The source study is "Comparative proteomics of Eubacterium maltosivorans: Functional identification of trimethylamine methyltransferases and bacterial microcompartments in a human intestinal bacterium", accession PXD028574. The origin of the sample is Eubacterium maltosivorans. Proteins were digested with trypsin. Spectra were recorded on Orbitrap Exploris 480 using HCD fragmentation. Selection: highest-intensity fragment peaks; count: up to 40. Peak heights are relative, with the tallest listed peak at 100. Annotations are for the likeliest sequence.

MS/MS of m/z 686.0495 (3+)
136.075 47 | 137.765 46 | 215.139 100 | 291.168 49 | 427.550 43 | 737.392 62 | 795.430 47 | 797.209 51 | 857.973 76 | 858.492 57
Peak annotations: a2 at 215.139, y3 at 291.168, y14 2+ at 737.392, y16 2+ at 857.973
Match: EIVQLLEDRDITAVGISGK
Estimated confidence: tentative, 60%
Alternative assignments: something else [tentative, 40%]
Neutral mass: 2055.127 Da